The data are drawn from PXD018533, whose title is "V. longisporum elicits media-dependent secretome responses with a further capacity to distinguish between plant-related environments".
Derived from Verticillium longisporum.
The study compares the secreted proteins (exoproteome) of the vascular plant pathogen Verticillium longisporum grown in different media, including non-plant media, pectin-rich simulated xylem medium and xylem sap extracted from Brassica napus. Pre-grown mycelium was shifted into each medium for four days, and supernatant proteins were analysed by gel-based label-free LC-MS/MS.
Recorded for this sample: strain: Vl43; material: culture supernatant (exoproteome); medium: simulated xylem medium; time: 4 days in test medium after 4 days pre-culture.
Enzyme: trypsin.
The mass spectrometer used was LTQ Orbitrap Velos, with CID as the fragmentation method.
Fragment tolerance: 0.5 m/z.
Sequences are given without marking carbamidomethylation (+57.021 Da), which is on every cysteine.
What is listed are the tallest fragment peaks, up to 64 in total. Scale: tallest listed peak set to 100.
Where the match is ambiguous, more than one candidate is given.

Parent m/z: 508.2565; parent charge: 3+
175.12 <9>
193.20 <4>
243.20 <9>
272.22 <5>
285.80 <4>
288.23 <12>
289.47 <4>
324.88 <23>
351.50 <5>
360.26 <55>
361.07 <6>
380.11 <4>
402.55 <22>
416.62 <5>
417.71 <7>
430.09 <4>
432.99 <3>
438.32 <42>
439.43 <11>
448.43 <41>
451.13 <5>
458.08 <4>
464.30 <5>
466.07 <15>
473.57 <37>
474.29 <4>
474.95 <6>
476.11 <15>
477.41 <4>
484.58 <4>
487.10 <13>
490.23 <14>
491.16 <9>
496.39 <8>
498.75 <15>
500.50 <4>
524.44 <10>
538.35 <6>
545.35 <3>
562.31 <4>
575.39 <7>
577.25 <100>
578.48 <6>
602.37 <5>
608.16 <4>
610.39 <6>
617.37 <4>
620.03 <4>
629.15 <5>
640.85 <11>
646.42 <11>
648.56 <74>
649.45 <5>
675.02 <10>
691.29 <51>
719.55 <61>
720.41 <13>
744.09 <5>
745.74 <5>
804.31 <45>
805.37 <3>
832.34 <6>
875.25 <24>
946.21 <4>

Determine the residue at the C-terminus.
R, arginine.

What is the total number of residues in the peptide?
It has 13 residues.

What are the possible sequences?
{"LEVYDAIAAECLR": "99%"}

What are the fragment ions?
175.12 y1
243.20 b2
288.23 y2
324.88 y5++
360.26 y6++
402.55 b7++
438.32 b8++
448.43 y3
473.57 b9++
538.35 b10++
577.25 y4
602.37 b5-H2O
640.85 y11++
648.56 y5
649.45 y5 isotope
675.02 b12++
691.29 b6
719.55 y6
720.41 y6 isotope
804.31 b7
805.37 b7 isotope
832.34 y7
875.25 b8

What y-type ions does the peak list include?
y1, y2, y3, y4, y5, y6, y7 and y11.

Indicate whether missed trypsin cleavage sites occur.
Count: 0.

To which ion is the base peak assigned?
m/z 577.25 is y4: the last 4 residues (ECLR), charge 1+.